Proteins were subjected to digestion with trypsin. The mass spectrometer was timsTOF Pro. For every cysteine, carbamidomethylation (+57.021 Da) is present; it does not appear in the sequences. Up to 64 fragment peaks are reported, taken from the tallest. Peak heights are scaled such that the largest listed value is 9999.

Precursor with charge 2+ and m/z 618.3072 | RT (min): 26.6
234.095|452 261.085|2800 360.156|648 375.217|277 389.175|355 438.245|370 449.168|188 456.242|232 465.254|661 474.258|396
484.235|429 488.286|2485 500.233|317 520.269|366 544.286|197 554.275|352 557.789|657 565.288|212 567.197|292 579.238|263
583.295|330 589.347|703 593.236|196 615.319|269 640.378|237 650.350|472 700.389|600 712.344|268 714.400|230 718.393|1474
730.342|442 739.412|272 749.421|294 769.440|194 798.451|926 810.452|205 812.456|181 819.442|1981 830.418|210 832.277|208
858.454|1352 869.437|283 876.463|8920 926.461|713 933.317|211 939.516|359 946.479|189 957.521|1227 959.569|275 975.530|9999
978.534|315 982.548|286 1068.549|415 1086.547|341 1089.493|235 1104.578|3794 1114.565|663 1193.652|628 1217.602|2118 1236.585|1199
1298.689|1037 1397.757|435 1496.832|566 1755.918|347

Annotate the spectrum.
y3: 375.217
y5: 589.347
y6: 718.393
y7: 819.442
y8: 876.463
y9: 975.530
y10: 1104.578
b2: 261.085
b3: 360.156
b10: 1089.493
y6-H2O: 700.389
y8-H2O: 858.454
y9-H2O: 957.521
y10-H2O: 1086.547

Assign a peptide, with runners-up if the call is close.
MEVGTETLLDK
Conf.: 99%
Likely interfering peptide: EQVVVLAGTNRPDVLDK (3+, m/z 618.34): b4 456.242, y12 1298.689, y13 1397.757, y14 1496.832